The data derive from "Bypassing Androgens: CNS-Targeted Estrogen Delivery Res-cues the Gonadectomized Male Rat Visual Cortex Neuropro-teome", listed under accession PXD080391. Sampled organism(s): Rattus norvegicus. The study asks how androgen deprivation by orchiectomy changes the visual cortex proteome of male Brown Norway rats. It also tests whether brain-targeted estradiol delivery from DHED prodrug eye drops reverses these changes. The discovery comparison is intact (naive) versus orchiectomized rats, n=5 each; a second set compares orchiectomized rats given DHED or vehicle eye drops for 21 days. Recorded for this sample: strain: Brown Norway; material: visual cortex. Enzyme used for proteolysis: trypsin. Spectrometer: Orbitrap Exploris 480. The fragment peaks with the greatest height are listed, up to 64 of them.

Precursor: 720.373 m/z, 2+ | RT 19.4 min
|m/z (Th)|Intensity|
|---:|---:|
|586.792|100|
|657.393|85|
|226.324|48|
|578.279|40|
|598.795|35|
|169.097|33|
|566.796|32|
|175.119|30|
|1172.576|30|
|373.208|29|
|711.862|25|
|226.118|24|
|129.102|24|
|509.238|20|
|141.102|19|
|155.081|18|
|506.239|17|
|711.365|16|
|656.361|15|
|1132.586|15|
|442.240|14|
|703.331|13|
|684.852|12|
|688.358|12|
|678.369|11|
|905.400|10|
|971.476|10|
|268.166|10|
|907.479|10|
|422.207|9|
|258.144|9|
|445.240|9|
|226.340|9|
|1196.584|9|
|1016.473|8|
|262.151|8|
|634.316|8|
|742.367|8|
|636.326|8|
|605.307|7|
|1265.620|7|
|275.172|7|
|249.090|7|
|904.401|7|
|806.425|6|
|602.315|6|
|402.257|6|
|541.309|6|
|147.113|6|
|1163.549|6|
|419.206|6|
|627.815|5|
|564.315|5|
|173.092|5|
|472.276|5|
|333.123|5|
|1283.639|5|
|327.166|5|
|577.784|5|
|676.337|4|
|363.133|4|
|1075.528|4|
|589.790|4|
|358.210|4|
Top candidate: APVPGAQNSSEARR
Probability: 0.90
Also possible: none
Chemical formula: C58H98N22O21
Calculated monoisotopic mass: 1438.7277 Da
Explained intensity: 39%
Bonds covered: 6 of 13
Species: Rattus norvegicus
Neutral mass: 1438.731 Da
Peak identities:
ion	m/z
y1	175.119
y3	402.257
y10	1075.528
y11	1172.576
y11²⁺	586.792
y12²⁺	636.326
y13²⁺	684.852
b2	169.097
b3	268.166
b13	1265.620
y11-H2O²⁺	577.784
y11-NH3²⁺	578.279
y12-NH3²⁺	627.815
y13-NH3²⁺	676.337
a2	141.102
precursor-H2O²⁺	711.365
precursor-NH3²⁺	711.862
int. PGA	226.118